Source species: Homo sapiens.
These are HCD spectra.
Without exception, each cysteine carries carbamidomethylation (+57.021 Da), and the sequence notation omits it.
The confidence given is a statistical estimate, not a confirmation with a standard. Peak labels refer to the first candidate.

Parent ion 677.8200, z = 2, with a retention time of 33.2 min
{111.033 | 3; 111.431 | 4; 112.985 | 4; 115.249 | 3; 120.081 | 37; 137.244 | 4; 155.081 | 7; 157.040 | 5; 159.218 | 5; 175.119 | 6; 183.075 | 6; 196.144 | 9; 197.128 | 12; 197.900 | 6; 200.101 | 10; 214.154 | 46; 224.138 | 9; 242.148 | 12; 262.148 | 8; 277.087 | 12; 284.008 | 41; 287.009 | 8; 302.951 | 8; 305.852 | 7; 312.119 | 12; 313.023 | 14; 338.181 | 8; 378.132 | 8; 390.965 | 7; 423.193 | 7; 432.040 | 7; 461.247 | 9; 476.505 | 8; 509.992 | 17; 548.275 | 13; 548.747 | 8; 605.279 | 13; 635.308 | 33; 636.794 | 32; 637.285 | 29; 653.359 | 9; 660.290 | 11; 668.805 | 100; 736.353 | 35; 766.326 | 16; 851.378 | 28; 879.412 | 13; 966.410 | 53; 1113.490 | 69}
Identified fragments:
p-18^2: 668.81
y10: 1113.49
y9: 966.41
a2: 214.15
Imm-F: 120.08
y7: 736.35
y6: 635.31
y8: 851.38
y5: 548.28
y11-17^2: 605.28
b2: 242.15
int(AQ): 200.10
y4: 461.25
b2-18: 224.14
y2: 262.15
y1: 175.12
Top hit: QLFDDTSSAQSR (prob. 90%)
Modified residues: none; Chemical formula: C55H87N17O23; Theoretical neutral mass: 1353.6161 Da; Precursor error: +6.9 ppm; Cleavages seen: 9 of 11; From protein: Protein YIF1B (YIF1B, Q5BJH7)